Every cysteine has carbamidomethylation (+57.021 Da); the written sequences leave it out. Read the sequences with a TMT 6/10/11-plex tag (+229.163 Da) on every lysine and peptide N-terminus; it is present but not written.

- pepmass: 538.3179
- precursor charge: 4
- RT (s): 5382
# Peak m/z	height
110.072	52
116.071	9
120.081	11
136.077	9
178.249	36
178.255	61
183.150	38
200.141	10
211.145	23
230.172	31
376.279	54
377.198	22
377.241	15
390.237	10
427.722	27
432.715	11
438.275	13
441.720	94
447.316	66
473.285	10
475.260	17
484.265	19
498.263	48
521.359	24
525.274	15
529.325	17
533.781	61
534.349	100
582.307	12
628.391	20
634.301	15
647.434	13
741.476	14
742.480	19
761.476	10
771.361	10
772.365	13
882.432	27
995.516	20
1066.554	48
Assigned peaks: [(376.279, "y1"), (447.316, "y2"), (534.349, "y3"), (647.434, "y4"), (761.476, "y5"), (377.198, "b5++"), (882.432, "b6"), (441.720, "b6++"), (995.516, "b7"), (498.263, "b7++"), (1066.554, "b8"), (533.781, "b8++"), (582.307, "b9++"), (432.715, "b6-H2O++"), (183.150, "int. PI-CO"), (211.145, "int. PI"), (438.275, "int. PILN"), (110.072, "imm H"), (230.172, "cleaved tag")]
Suggested sequence: GHTNNEIAPILNISAK
Reliability: firm, 99%
PTMs: only the fixed ones
Molecular formula: C89[13C]8H162N24[15N]2O28
Precursor error: +7.6 ppm
Bonds covered: 10 of 15
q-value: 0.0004
Taxon: Desulfitobacterium hafniense
Measured neutral mass: 2149.242 Da

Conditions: Sample origin: Desulfitobacterium hafniense DCB-2. The sample: strain: DCB-2; material: cells; extract: OFF-Gel peptide fraction; fraction: 09. Proteins were digested with trypsin. Tandem mass spectra were obtained on Orbitrap Fusion Lumos by means of HCD fragmentation.